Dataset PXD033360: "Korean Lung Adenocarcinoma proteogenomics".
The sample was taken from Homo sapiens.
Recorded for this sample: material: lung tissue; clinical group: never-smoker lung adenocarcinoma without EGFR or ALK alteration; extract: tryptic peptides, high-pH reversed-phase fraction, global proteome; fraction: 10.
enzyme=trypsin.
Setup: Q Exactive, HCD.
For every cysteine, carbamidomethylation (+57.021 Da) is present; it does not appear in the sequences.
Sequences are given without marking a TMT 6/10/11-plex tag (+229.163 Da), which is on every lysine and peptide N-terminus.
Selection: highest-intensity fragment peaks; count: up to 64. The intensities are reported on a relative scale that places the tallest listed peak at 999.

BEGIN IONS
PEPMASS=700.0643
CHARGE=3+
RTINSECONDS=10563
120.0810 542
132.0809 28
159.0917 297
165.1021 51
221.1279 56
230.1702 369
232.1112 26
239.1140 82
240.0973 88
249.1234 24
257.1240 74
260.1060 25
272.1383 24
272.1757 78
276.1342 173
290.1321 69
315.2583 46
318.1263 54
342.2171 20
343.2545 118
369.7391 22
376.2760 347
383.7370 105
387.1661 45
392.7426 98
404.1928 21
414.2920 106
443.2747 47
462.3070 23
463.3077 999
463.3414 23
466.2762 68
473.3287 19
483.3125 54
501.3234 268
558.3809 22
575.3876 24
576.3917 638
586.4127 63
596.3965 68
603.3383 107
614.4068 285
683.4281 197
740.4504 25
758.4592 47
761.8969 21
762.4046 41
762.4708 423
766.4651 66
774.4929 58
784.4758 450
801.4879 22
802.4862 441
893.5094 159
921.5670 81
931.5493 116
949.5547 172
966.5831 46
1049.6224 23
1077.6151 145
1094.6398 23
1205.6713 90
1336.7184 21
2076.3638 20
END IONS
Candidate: LASLSTFQQMWISK
Match confidence: very strong
Chemical formula: C91[13C]8H158N20[15N]2O25S
Precursor mass error: +0.6 ppm
Bonds covered: 12 of 13
Specificity: one end was not made by the enzyme
Peak identities: 376.2760 -> y1; 463.3077 -> y2; 576.3917 -> y3; 762.4708 -> y4; 893.5094 -> y5; 343.2545 -> b1; 414.2920 -> b2; 501.3234 -> b3; 614.4068 -> b4; 802.4862 -> b6; 949.5547 -> b7; 1077.6151 -> b8; 1205.6713 -> b9; 1336.7184 -> b10; 558.3809 -> y3-H2O; 483.3125 -> b3-H2O; 596.3965 -> b4-H2O; 683.4281 -> b5-H2O; 784.4758 -> b6-H2O; 931.5493 -> b7-H2O; 315.2583 -> a1; 473.3287 -> a3; 586.4127 -> a4; 774.4929 -> a6; 921.5670 -> a7; 1049.6224 -> a8; 221.1279 -> int(TF-CO); 232.1112 -> int(QM-CO); 249.1234 -> int(TF); 257.1240 -> int(QQ); 260.1060 -> int(QM); 276.1342 -> int(FQ); 290.1321 -> int(MW-CO); 318.1263 -> int(MW); 404.1928 -> int(FQQ); 120.0810 -> immonium F; 159.0917 -> immonium W; 230.1702 -> cleaved tag